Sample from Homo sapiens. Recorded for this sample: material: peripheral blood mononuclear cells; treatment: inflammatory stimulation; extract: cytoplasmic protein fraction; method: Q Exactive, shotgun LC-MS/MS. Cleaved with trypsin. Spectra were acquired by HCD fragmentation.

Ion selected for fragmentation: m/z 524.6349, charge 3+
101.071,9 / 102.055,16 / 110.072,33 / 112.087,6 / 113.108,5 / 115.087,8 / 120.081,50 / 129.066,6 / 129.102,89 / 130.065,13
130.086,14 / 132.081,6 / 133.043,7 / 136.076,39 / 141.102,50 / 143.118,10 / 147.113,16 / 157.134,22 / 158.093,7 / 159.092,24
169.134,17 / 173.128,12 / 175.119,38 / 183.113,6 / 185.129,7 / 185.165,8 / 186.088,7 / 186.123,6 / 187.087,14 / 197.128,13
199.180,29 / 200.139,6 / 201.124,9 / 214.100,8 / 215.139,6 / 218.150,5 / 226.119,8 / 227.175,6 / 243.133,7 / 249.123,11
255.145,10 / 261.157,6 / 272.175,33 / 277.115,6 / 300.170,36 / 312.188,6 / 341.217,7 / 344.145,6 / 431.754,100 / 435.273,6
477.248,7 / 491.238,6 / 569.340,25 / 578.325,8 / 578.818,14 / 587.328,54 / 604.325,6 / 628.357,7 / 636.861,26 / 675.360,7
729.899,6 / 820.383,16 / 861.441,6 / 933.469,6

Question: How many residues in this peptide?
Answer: Number of residues: 13.

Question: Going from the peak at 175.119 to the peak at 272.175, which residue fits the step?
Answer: The spacing comes out at 97.056. That corresponds to proline (P), residue mass 97.053.

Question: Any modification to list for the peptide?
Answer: None to report.

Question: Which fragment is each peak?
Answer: 110.072 = immonium H, 112.087 = immonium R-17, 158.093 = y1-17, 159.092 = immonium W, 175.119 = y1, 255.145 = y2-17, 272.175 = y2, 300.170 = b2, 431.754 = y7^2, 569.340 = y5, 578.325 = y10-18^2, 578.818 = y10-17^2, 587.328 = y10^2, 636.861 = y11^2, 729.899 = y12^2

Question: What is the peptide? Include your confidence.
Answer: {"IWVPVDHRPSLPR": 0.90}

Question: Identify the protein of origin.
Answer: 6-phosphofructo-2-kinase/fructose-2,6-bisphosphatase 3 (PFKFB3, Q16875), residues 13 to 25.

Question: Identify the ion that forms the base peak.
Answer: What appears at m/z 431.754 is y7^2, namely the last 7 residues (HRPSLPR), charge 2+.